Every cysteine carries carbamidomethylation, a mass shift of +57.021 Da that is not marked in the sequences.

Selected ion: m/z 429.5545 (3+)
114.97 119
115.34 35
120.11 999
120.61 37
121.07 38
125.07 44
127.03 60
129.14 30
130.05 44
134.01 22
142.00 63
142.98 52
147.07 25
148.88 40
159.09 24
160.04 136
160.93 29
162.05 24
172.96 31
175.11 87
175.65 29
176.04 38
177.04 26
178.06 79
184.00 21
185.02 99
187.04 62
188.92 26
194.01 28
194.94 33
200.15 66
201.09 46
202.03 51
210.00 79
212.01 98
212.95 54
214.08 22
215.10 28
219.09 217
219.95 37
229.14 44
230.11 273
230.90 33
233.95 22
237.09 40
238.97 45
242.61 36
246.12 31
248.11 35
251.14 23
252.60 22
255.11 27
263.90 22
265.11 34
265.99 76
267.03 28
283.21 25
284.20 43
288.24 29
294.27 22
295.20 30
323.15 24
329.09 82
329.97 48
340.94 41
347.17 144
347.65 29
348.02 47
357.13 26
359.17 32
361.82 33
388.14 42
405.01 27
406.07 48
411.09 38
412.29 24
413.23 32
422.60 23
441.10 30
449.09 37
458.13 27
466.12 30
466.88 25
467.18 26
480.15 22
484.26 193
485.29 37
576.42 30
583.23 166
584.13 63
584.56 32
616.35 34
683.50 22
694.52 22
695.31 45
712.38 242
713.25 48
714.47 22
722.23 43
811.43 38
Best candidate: FVDNVEVHTAR
Assignment confidence: high
Formula: C56H87N17O18
Theoretical neutral mass: 1285.6415 Da
Precursor mass error: +0.1 ppm
Bond coverage: 7 of 10
Measured neutral mass: 1285.642 Da
Termini: one end was not made by the enzyme
Matched peaks: 120.11 = imm. F | 175.11 = y1 | 219.09 = a2 | 246.12 = y2 | 329.09 = y3-H2O | 347.17 = y3 | 484.26 = y4 | 485.29 = y4 isotope | 583.23 = y5 | 584.13 = y5 isotope | 712.38 = y6 | 713.25 = y6 isotope | 811.43 = y7

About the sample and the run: Proteins were proteolysed with trypsin. The method of fragmentation was HCD. Fragments were measured at unit resolution, so match them within 0.5 m/z.